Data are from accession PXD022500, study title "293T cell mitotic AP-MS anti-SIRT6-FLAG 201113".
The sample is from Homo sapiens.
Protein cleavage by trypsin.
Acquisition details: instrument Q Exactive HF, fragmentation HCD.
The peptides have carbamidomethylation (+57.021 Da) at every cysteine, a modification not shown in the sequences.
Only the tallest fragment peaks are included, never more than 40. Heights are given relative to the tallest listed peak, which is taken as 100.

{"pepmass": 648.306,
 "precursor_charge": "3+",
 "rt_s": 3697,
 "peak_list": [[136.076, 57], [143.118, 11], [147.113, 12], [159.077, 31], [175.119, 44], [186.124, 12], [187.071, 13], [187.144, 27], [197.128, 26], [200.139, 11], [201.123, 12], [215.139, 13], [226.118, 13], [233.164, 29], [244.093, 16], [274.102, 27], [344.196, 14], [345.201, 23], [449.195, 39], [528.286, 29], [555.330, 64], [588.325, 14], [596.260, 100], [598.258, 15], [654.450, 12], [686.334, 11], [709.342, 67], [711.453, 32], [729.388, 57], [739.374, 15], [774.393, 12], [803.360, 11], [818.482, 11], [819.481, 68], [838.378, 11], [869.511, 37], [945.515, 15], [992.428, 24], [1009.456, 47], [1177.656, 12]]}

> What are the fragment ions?
y1 +R	175.12
y3 +NC	449.20
y4 +F	596.26
y5 +L	709.34
y6 +E	838.38
y8 +GN	1009.46
b2 +TG	159.08
b3 +D	274.10
y8-NH3	992.43
b8-H2O	803.36

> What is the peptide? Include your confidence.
{"TGDFLGETIGNELFNCR": "99%"}